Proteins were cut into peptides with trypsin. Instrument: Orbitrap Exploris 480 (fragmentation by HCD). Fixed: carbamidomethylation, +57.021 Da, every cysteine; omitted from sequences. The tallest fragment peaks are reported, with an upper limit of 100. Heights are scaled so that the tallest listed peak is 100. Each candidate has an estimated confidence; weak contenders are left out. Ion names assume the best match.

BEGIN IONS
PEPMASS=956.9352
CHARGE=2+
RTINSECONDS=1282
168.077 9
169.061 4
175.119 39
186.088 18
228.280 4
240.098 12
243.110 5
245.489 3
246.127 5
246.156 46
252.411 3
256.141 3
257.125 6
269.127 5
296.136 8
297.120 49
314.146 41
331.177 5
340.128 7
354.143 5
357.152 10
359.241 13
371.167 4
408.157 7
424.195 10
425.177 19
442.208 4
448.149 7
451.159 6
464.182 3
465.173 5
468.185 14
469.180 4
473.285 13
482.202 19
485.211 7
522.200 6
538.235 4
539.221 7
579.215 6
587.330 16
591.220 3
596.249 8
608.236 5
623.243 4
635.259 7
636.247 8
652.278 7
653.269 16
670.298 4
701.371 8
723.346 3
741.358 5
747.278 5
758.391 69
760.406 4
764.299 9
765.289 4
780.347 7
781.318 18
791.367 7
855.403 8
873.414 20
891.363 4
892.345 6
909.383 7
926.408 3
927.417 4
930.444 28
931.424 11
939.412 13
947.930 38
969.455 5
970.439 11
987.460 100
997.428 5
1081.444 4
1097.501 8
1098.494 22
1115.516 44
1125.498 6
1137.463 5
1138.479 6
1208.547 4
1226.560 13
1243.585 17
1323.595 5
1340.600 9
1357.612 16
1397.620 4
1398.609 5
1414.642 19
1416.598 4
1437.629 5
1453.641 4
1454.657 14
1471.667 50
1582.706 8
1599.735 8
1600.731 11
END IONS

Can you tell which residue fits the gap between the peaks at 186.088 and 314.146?
The match is glutamine (Q): gap 128.058, residue mass 128.059.

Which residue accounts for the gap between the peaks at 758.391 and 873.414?
Between the peaks lies a gap of 115.023, matching asparagine (N) with deamidation, for which the residue mass is 115.027.

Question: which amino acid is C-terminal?
R = arginine.

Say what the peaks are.
168.077 → b2-H2O
169.061 → b2-NH3
175.119 → y1
186.088 → b2
243.110 → NQ internal
246.156 → y2
257.125 → QQ internal
296.136 → b3-H2O
297.120 → b3-NH3
314.146 → b3
357.152 → QGGN internal
359.241 → y3
371.167 → NQQ internal
424.195 → b4-H2O
425.177 → b4-NH3
442.208 → b4
473.285 → y4
482.202 → b5-NH3
538.235 → b6-H2O
539.221 → b6-NH3
587.330 → y5
652.278 → b7-H2O
653.269 → b7-NH3
670.298 → b7
701.371 → y6
741.358 → y7-NH3
758.391 → y7
780.347 → b8-H2O
781.318 → b8-NH3
873.414 → y8
909.383 → b9-NH3
926.408 → b9
927.417 → b9 isotope
930.444 → y9
947.930 → p-H2O++
970.439 → y10-NH3
987.460 → y10
1098.494 → y11-NH3
1115.516 → y11
1137.463 → b12-H2O
1226.560 → y12-NH3
1243.585 → y12
1340.600 → y13-NH3
1357.612 → y13
1397.620 → y14-NH3
1414.642 → y14
1454.657 → y15-NH3
1471.667 → y15
1582.706 → y16-NH3
1599.735 → y16
1600.731 → y16 isotope

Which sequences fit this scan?
QGQQGGNQQGGN(+0.98)GNNNIAR
Assignment confidence: 99%

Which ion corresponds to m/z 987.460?
The identity of the m/z 987.460 peak is y10: the last 10 residues (GGNGNNNIAR), charge 1+.

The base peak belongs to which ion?
m/z 987.460 is y10: the last 10 residues (GGNGNNNIAR), charge 1+.

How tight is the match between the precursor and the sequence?
We calculate m/z 956.9339, so the error is +1.4 ppm.